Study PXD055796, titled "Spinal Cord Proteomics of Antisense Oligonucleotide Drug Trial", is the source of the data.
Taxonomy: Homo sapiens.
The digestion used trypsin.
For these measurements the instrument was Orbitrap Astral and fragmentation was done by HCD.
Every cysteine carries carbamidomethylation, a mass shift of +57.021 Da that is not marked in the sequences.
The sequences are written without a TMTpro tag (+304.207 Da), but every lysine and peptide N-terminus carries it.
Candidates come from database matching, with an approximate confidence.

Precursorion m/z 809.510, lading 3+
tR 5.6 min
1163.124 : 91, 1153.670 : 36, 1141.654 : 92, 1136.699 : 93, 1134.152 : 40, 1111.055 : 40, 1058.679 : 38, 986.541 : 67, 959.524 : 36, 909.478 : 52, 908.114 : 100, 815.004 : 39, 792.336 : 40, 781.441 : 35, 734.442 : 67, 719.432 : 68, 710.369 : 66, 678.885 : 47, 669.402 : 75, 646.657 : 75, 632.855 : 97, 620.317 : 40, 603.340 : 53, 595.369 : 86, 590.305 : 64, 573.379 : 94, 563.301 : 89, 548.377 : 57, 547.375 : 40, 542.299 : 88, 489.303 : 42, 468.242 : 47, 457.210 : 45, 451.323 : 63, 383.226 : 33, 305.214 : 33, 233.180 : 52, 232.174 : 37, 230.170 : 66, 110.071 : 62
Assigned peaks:
y1 +K 451.32
y2 +P 548.38
y6 1058.68
b10^2+ 815.00
immonium H 110.07
cleaved tag 305.21
Potential peptides: {"IGAHGKPVIFLHPK": 0.90}
Mods: only the fixed ones | Monoisotopic mass: 2425.5143 Da | Matched intensity: 12% | Bond coverage: 4 of 13 | From protein: Methylmalonyl-CoA epimerase, mitochondrial (MCEE, Q96PE7) | Species: Homo sapiens | Observed mass: 2425.508 Da